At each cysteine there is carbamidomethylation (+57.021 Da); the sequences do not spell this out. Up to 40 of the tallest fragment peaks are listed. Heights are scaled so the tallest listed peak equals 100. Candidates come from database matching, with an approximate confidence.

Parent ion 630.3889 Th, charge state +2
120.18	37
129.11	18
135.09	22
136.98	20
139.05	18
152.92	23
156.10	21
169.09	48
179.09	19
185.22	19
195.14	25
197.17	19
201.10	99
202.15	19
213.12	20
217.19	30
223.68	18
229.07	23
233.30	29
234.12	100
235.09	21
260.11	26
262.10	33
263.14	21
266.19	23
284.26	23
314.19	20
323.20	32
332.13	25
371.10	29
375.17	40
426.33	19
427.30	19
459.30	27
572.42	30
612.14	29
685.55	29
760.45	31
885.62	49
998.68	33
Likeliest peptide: NFLSLLIAQIK - almost certain
Modified residues: none
Chemical formula: C60H102N14O15
Monoisotopic mass: 1258.7649 Da
Precursor error: -1.3 ppm
Backbone bonds with an ion: 6 of 10
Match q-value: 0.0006
From protein: Basal-body rod modification protein FlgD (flgD, P57421)
Location: 45-55
Neutral mass: 1258.763 Da
Identified fragments:
120.18	37 (imm. F)
129.11	18 (y1-H2O+)
135.09	22 (?)
136.98	20 (?)
139.05	18 (?)
152.92	23 (?)
156.10	21 (?)
169.09	48 (?)
179.09	19 (?)
185.22	19 (?)
195.14	25 (?)
197.17	19 (?)
201.10	99 (?)
202.15	19 (?)
213.12	20 (?)
217.19	30 (?)
223.68	18 (?)
229.07	23 (?)
233.30	29 (?)
234.12	100 (a2+)
235.09	21 (?)
260.11	26 (y2+)
262.10	33 (b2+)
263.14	21 (?)
266.19	23 (?)
284.26	23 (?)
314.19	20 (?)
323.20	32 (?)
332.13	25 (?)
371.10	29 (?)
375.17	40 (b3+)
426.33	19 (?)
427.30	19 (?)
459.30	27 (y4+)
572.42	30 (y5+)
612.14	29 (?)
685.55	29 (y6+)
760.45	31 (?)
885.62	49 (y8+)
998.68	33 (y9+)

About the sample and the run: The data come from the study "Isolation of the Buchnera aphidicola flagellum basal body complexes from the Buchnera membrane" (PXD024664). Sample species: Buchnera aphidicola str. APS (Acyrthosiphon pisum). Experimental condition: strain: APS (symbiont of Acyrthosiphon pisum); material: Buchnera cells isolated from pea aphids; host: Acyrthosiphon pisum line LSR1, 4th instar. Protein digestion was performed with trypsin. MS used: Orbitrap Fusion. The fragment scans are low resolution (about ±0.5 m/z).